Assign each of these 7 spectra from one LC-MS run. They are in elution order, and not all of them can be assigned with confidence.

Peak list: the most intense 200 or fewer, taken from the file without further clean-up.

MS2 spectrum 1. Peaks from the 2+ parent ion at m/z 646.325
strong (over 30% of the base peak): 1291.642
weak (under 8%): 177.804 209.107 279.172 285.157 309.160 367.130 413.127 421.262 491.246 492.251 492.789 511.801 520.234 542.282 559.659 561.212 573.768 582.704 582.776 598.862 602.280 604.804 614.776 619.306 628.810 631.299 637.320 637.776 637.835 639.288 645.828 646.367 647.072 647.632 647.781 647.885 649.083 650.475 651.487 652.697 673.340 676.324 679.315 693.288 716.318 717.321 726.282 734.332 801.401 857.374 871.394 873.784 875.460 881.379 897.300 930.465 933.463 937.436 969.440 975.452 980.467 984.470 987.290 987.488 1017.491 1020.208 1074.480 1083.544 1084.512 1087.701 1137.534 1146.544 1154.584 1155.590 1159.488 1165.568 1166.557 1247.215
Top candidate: HAVLHDQTN[Deamidated]GAK [70%]
What each peak is:
mz,ion
491.25,y5
619.31,y6
734.33,y7
871.39,y8
984.47,y9
1083.54,y10
542.28,y10^2
1154.58,y11
209.11,b2
421.26,b4
673.34,b6
801.40,b7
1017.49,b9
1074.48,b10
602.28,y6-17
716.32,y7-18
1137.53,y11-17
637.32,prec-18^2
1291.64,prec
717.32,y7-18+i

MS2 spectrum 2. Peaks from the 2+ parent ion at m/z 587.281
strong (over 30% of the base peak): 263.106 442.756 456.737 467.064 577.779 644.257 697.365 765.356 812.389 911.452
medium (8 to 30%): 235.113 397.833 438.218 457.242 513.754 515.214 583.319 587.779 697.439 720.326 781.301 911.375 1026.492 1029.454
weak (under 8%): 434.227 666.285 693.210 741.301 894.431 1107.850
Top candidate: FDVN[Deamidated]NAEHVK [98%]
What each peak is:
mz,ion
583.32,y5
697.37,y6
812.39,y7
911.45,y8
1026.49,y9
513.75,y9^2
263.11,b2
894.43,y8-17
644.26,b6-18
235.11,a2

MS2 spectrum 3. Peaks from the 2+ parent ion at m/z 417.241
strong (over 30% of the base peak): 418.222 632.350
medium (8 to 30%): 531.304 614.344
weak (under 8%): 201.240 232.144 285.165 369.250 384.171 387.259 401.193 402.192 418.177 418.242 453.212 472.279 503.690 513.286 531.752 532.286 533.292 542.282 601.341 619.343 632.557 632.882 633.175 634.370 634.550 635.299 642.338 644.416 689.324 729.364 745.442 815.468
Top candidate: SLTLWGR selected as M+1 [98%]
What each peak is:
mz,ion
232.14,y2
531.30,y4
632.35,y5
745.44,y6
601.34,b5
401.19,y3-17
614.34,y5-18

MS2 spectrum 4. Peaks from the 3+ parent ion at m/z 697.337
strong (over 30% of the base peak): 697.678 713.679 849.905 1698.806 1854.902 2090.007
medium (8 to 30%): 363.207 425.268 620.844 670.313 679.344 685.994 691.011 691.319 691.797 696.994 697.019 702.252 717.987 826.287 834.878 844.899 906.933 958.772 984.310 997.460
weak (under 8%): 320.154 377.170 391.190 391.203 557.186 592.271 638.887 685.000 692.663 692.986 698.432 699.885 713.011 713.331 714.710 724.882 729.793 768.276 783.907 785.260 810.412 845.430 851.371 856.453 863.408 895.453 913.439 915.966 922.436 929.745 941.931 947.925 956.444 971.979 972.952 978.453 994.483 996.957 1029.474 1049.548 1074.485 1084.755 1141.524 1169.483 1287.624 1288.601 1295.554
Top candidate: unknown

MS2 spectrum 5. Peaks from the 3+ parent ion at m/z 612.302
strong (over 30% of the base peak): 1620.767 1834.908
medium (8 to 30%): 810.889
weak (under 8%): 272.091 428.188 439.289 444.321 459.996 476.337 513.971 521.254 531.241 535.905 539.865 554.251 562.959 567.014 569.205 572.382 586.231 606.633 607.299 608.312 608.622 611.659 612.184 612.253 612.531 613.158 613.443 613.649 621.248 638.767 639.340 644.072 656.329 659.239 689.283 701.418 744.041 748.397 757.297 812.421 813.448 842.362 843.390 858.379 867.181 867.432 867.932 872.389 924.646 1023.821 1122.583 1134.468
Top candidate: TLN[Ammonia-loss]DMRQEYEQLIAK [35%]
What each peak is:
mz,ion
444.32,y4
572.38,y5
701.42,y6
639.34,y10^2
1620.77,y13
810.89,y13^2
867.43,y14^2
1134.47,b9
606.63,prec-17^3
1834.91,prec
867.93,y14^2+i

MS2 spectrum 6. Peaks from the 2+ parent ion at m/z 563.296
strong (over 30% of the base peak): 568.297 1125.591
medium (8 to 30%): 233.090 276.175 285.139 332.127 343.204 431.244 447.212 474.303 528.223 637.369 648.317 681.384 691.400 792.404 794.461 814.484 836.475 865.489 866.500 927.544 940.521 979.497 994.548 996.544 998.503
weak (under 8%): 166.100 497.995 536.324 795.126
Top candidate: MEALIHHFK [99%]
What each peak is:
mz,ion
431.24,y3
568.30,y4
681.38,y5
794.46,y6
865.49,y7
994.55,y8
332.13,b3
979.50,b8
1125.59,prec
866.50,y7+i

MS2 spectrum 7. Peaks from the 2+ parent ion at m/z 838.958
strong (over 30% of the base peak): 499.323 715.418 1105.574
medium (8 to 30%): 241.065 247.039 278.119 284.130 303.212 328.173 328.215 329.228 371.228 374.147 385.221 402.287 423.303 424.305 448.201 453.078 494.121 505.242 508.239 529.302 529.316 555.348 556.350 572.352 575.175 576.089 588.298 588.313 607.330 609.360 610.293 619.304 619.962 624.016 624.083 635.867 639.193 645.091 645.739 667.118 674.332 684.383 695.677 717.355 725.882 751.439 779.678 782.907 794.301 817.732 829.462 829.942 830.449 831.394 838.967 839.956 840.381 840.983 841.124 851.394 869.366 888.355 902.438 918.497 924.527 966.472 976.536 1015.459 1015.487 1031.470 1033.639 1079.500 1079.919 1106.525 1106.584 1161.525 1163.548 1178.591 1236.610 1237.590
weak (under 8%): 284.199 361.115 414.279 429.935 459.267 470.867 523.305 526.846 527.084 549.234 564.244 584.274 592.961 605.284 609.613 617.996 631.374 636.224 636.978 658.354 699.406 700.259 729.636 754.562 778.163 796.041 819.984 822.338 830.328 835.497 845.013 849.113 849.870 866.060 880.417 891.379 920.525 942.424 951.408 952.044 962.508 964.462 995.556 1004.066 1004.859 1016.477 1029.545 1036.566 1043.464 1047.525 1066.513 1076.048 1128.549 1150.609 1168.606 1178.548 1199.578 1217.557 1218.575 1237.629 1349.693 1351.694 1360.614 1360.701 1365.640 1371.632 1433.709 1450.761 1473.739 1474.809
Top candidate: LLTLMEFNCLPVVGK [99%]
What each peak is:
mz,ion
499.32,y5
715.42,y7
829.46,y8
976.54,y9
1105.57,y10
1236.61,y11
1349.69,y12
1450.76,y13
725.88,y13^2
572.35,b5
962.51,b8
1178.59,b10
610.29,y11-17^2
1433.71,y13-17
717.36,y13-17^2
423.30,b4-18
1150.61,a10
829.94,prec-18^2
830.45,prec-17^2
838.97,prec^2
459.27,internal LTLM
1106.58,y10+i

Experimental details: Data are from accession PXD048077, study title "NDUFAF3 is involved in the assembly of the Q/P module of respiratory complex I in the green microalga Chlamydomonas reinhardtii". The specimen is from Chlamydomonas reinhardtii. Conditions of this sample: material: purified mitochondria; extract: immunoprecipitation eluate. The digesting enzyme was trypsin. Mass spectrometer used: Q Exactive.